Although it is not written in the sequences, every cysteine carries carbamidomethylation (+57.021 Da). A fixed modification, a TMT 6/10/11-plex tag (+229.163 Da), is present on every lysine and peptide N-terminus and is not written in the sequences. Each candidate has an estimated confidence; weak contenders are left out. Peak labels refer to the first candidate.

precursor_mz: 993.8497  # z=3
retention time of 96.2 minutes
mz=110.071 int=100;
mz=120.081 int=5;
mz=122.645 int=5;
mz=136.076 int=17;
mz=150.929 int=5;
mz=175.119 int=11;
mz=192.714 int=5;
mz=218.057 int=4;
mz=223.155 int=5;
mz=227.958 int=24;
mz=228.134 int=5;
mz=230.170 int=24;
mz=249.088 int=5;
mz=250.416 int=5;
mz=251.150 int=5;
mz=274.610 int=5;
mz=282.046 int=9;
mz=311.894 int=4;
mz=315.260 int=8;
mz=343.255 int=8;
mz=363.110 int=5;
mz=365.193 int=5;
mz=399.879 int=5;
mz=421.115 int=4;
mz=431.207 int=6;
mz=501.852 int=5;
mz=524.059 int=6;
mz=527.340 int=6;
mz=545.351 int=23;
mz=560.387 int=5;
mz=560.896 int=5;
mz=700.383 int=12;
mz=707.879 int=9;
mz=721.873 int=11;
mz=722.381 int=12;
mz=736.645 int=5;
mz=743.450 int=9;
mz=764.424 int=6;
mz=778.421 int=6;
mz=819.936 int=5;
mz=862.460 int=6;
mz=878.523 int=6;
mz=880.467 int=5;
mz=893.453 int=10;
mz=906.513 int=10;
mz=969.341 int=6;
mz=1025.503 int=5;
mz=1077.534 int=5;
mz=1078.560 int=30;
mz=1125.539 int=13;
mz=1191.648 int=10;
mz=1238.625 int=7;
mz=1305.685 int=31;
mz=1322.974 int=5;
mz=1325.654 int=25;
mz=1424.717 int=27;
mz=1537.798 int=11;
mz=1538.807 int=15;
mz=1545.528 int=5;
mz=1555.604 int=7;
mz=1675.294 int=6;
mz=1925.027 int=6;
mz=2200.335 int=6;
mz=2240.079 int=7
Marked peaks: {"Imm-H": 110.071, "Imm-Y": 136.076, "y1": 175.119, "internal HL-CO": 223.155, "internal LN": 228.134, "tag ion": 230.170, "internal HL": 251.150, "a1": 315.260, "b1": 343.255, "internal LNH": 365.193, "y3-NH3": 431.207, "b3-H2O": 527.340, "b3": 545.351, "b11 2+": 721.873, "b11 2+ M+1": 722.381, "b5": 743.450, "b12 2+": 778.421, "b14-H2O 2+": 862.460, "a6": 878.523, "y8": 893.453, "b6": 906.513, "b8": 1078.560, "y10": 1125.539, "b9": 1191.648, "y11": 1238.625, "b10": 1305.685, "y12": 1325.654, "y13": 1424.717, "y14": 1537.798, "b12-NH3": 1538.807}
Assignment: LTTPTYGDLNHLVSLTMSGVTTCLR
Assignment confidence: 0.99
Formula: C126[13C]4H216N33[15N]O41S2; Theoretical neutral mass: 2978.5408 Da; Matched intensity: 69%; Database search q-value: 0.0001; Precursor neutral mass: 2978.527 Da; Order not shown by the fragments: P4-T5, G7-D8, T16-M17, S18-L24

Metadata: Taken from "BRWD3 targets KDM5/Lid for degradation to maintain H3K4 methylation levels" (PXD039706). Taxonomy: Drosophila melanogaster. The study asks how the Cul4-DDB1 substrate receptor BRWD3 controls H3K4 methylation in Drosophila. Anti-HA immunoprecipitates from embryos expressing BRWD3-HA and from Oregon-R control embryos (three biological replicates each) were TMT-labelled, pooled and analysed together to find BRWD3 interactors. Recorded for this sample: material: embryos; time: 18-24 h after egg laying; extract: anti-HA immunoprecipitation; mixed conditions: BRWD3-HA IP and Oregon-R control IP, 3 replicates each. The digesting enzyme was trypsin. The spectra come from Orbitrap Fusion, and fragmentation was by HCD.